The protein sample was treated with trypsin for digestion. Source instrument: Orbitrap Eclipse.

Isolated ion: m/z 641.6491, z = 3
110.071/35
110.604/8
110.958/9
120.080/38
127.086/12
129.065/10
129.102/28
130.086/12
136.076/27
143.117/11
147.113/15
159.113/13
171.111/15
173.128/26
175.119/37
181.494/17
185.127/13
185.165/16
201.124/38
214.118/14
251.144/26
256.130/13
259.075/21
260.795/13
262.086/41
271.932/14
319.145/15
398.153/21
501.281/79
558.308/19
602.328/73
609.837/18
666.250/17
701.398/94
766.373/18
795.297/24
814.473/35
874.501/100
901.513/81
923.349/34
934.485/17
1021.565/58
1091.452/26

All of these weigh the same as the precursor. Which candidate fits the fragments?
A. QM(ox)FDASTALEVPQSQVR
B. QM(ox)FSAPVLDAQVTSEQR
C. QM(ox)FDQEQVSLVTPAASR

C fits best. Matches among the b and y ions: 1 for A, 1 for B and 10 for C.

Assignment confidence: confident, 99%
Labelled peaks:
m/z 175.119: y1
m/z 501.281: y5
m/z 251.144: y5^2+
m/z 602.328: y6
m/z 701.398: y7
m/z 814.473: y8
m/z 901.513: y9
m/z 666.250: b5
m/z 795.297: b6
m/z 923.349: b7
m/z 259.075: b2-17
m/z 1091.452: b9-18
m/z 173.128: int. SL-28
m/z 201.124: int. SL
m/z 120.080: imm F